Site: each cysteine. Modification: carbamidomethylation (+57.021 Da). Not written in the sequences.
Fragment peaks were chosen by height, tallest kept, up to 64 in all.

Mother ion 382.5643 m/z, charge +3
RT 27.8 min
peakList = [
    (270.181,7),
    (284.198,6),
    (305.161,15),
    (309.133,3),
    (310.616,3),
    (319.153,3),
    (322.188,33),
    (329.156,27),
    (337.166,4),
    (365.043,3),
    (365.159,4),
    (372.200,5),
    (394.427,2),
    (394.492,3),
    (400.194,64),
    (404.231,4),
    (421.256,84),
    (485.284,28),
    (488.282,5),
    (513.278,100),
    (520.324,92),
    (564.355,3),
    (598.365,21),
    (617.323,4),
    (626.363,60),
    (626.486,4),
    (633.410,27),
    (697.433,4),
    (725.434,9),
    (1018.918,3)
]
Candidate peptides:
1. RGDALLVVFR - very high, 99%
Modifications: none; Chemical formula: C52H88N16O13; Calculated monoisotopic mass: 1144.6717 Da; Precursor mass error: -0.5 ppm; Intensity explained: 91%; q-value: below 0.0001; Neutral mass: 1144.671 Da
What each peak is: 305.161 = y2-NH3; 322.188 = y2; 329.156 = b3; 372.200 = a4; 400.194 = b4; 404.231 = y3-NH3; 421.256 = y3; 485.284 = a5; 513.278 = b5; 520.324 = y4; 598.365 = a6; 626.363 = b6; 633.410 = y5; 697.433 = a7; 725.434 = b7

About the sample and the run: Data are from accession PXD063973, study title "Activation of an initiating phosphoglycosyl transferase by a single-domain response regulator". The sample comes from Myxococcus xanthus DK 1622. Recorded for this sample: strain: DK1622 background; material: cells. The digestion used trypsin. MS2 spectra: HCD, acquired on Orbitrap Exploris 480.